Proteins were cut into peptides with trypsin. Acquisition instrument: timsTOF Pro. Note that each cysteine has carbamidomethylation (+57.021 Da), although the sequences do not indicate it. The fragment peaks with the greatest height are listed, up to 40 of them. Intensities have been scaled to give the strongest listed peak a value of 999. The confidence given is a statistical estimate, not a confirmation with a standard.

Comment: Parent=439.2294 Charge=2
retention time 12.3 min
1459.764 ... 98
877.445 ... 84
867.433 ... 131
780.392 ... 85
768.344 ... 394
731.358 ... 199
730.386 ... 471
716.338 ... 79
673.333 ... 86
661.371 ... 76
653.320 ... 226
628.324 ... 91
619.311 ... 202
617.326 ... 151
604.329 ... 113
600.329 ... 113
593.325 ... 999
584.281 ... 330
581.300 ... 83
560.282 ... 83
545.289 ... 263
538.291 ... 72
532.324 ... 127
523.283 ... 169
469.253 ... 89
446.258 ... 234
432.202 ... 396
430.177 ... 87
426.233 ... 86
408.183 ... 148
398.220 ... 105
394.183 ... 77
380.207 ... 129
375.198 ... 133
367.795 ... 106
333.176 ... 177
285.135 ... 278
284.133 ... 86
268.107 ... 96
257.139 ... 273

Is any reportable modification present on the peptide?
No modifications to list.

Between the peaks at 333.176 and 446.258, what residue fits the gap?
Spacing 113.082 -> leucine or isoleucine (L/I), residue mass 113.084.

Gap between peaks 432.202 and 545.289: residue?
That is a gap of 113.087, so it matches leucine or isoleucine (L/I) (residue mass 113.084).

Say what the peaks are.
333.18 is y3 +ADK; 446.26 is y4 +I; 593.33 is y5 +F; 730.39 is y6 +H; 285.14 is b2 +FH; 432.20 is b3 +F; 545.29 is b4 +I; 731.36 is b6 +AD; 257.14 is a2; 398.22 is int. HFI; 469.25 is int. HFIA

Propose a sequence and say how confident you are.
FHFIADK
Reliability: 99%

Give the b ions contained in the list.
b2, b3, b4 and b6.